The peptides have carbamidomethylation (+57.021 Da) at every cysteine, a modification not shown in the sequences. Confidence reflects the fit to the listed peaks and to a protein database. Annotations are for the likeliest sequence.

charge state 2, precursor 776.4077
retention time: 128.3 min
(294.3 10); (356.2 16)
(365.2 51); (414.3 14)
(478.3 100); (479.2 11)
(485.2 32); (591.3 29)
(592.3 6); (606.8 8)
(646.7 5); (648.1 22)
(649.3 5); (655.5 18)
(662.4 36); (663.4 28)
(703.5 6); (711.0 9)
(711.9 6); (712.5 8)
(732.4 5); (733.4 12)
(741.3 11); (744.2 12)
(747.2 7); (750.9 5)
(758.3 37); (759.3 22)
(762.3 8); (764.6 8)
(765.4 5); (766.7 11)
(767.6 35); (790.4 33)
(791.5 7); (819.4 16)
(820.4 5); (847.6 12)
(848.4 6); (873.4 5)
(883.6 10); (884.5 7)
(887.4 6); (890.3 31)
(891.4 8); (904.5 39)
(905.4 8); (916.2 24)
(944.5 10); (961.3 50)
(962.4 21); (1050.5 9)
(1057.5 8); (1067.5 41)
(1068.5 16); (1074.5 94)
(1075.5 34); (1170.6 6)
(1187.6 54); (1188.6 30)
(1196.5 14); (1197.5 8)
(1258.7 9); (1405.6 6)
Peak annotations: y2 at 294.3, y3 at 365.2, y4 at 478.3, y5 at 591.3, y6 at 662.4, y7 at 733.4, y8 at 790.4, y9 at 904.5, y10 at 1067.5, y11 at 1196.5, y12++ at 655.5, b3 at 356.2, b4 at 485.2, b6 at 762.3, b7 at 819.4, b8 at 890.3, b9 at 961.3, b10 at 1074.5, b11 at 1187.6, b12 at 1258.7, b13 at 1405.6, y9-NH3 at 887.4, y10-NH3 at 1050.5, b6-H2O at 744.2, b8-NH3 at 873.4, b9-NH3 at 944.5, b10-NH3 at 1057.5, b11-NH3 at 1170.6, parent-H2O++ at 767.6, y4 M+1 at 479.2, y5 M+1 at 592.3, y8 M+1 at 791.5, b7 M+1 at 820.4, b8 M+1 at 891.4, y9 M+1 at 905.4, b9 M+1 at 962.4, y10 M+1 at 1068.5, b10 M+1 at 1075.5, b11 M+1 at 1188.6, y11 M+1 at 1197.5
Match: (+42.01)-SILEYNGAAIIAM(+15.99)K (prob. 99%)
Modified residues: acetylation on the N-terminus and oxidation on M13; Chemical formula: C69H114N16O22S; Calculated mass: 1550.8014 Da; Backbone bonds with an ion: 12 of 13; Stretches of unproven order: S1-I2

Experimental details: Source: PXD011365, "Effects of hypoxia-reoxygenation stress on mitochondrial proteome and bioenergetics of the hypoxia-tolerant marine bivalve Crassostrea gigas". The sample analysed here came from Magallana gigas. Sample conditions: material: gill mitochondria; extract: phosphoprotein-enriched mitochondrial proteins. Enzyme: trypsin. Fragmentation method: CID. Fragment m/z values are accurate only to about 0.5.